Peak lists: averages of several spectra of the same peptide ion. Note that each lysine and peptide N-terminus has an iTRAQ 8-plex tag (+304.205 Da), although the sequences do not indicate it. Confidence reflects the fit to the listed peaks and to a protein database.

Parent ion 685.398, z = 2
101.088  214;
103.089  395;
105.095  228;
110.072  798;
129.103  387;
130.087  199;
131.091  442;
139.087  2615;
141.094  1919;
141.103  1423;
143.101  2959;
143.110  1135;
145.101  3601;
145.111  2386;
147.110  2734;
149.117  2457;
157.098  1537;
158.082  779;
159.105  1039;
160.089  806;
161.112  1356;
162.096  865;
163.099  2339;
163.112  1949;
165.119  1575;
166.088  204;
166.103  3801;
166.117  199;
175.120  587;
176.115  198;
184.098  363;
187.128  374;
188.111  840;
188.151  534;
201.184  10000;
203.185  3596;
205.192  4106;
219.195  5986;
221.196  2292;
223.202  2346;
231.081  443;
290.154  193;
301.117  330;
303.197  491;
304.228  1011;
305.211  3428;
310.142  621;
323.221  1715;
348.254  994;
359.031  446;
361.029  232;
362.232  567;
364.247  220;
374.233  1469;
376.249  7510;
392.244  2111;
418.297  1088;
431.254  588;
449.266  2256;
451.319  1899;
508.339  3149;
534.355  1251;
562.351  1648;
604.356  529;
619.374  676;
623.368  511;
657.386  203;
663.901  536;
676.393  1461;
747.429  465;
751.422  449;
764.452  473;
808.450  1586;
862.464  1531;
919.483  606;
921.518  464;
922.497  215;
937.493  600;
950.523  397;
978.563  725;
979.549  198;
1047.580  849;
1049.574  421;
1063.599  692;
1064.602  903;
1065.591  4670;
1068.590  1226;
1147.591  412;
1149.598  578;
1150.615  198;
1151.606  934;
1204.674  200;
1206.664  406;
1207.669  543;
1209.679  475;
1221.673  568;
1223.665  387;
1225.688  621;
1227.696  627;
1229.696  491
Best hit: SGIGGADGK
How sure: 99%
Alternative assignments: none
Chemical formula: C44[13C]14H100N16[15N]2O19
Species: Escherichia coli
Order not fixed by the main ion series: none
Peak assignments: 305.211 whole tag, 364.247 a1+, 392.244 b1+, 431.254 b2-H2O+, 449.266 b2+, 451.319 y1+, 508.339 y2+, 534.355 a3+, 562.351 b3+, 619.374 b4+, 623.368 y3+, 676.393 b5+, 747.429 b6+, 751.422 y5+, 808.450 y6+, 862.464 b7+, 919.483 b8+, 921.518 y7+, 978.563 y8+

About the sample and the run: Source species: Escherichia coli. MS2 fragmentation method: HCD.